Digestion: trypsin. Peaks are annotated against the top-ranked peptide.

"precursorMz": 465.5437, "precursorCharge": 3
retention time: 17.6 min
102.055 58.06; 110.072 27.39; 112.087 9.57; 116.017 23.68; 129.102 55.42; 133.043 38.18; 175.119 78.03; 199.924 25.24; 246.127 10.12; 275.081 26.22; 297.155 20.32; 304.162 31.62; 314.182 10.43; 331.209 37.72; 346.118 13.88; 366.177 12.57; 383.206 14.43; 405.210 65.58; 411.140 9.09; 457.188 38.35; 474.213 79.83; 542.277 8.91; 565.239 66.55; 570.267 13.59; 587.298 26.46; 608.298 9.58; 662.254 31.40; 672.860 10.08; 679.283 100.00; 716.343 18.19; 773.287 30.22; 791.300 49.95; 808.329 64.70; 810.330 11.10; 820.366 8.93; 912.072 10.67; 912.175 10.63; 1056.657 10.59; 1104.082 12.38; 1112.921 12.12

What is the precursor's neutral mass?
1393.609 Da, i.e. (m/z − 1.00728) × 3.

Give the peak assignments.
175.119 [y1] | 304.162 [y2] | 405.210 [y3] | 565.239 [y4] | 679.283 [y5] | 808.329 [y6] | 314.182 [b3] | 474.213 [b4] | 587.298 [b5] | 716.343 [b6] | 662.254 [y5-NH3] | 791.300 [y6-NH3] | 297.155 [b3-NH3] | 457.188 [b4-NH3] | 570.267 [b5-NH3] | 275.081 [NC[Carbamidomethyl] internal] | 346.118 [ANC[Carbamidomethyl] internal] | 102.055 [imm. E] | 112.087 [imm. R-NH3] | 133.043 [imm. C(cam)]

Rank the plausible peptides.
KANC[Carbamidomethyl]IENC[Carbamidomethyl]TER
Conf.: 0.99

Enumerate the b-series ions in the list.
b3, b4, b5 and b6.

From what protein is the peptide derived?
Mitochondrial import inner membrane translocase subunit (A0A5K4F8L2), residues 62 to 72.

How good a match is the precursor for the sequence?
Theoretical m/z 465.5432; mass error +1.0 ppm.

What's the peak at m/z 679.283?
Peak m/z 679.283 -> y5: the last 5 residues (NCTER), charge 1+.